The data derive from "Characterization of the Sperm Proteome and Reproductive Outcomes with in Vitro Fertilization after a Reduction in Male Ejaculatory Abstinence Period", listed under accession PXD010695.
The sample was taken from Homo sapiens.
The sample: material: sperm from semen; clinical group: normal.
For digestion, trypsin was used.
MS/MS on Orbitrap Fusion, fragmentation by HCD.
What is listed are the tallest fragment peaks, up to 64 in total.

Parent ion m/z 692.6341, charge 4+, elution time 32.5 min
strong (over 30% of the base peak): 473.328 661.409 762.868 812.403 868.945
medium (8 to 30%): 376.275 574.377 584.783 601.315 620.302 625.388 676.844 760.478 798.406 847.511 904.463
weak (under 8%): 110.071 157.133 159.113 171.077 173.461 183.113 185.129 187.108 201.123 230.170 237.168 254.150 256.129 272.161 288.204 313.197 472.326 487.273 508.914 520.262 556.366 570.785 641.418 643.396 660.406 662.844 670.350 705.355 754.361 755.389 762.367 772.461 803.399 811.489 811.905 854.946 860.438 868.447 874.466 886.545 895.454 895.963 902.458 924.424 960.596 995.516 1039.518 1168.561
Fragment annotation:
- 376.275: y1
- 473.328: y2
- 237.168: y2^2
- 574.377: y3
- 661.409: y4
- 760.478: y5
- 847.511: y6
- 960.596: y7
- 487.273: b3
- 601.315: b4
- 755.389: b6
- 902.458: b7
- 1039.518: b8
- 520.262: b8^2
- 1168.561: b9
- 584.783: b9^2
- 620.302: b10^2
- 676.844: b11^2
- 705.355: b12^2
- 762.868: b13^2
- 812.403: b14^2
- 868.945: b15^2
- 904.463: b16^2
- 556.366: y3-H2O
- 643.396: y4-H2O
- 754.361: b13-NH3^2
- 803.399: b14-H2O^2
- 860.438: b15-NH3^2
- 895.454: b16-H2O^2
- 995.516: b18-H2O^2
- 874.466: a7
- 157.133: int. AI-CO
- 159.113: int. SV-CO
- 183.113: int. LS-H2O
- 185.129: int. AI
- 187.108: int. SV
- 201.123: int. LS
- 254.150: int. ALS-H2O
- 272.161: int. ALS
- 110.071: imm(H)
- 230.170: cleaved tag
- 895.963: b16-H2O^2+i
Interpretation: (tmt)-EGANPGFHEAIGDVLALSVSTPK(tmt)
Estimated probability: 0.99
Close rivals: none
Elemental formula: C118[13C]8H201N29[15N]2O38
Mass error: +4.2 ppm
Matched intensity: 89%
Cleavages seen: 19 of 22
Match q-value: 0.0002
Protein match: Angiotensin-converting enzyme (ACE, P12821)
Residues: 1008-1030
Protein's organism: Homo sapiens
Measured neutral mass: 2766.507 Da
Order not shown by the fragments: E1-A3, P5-G6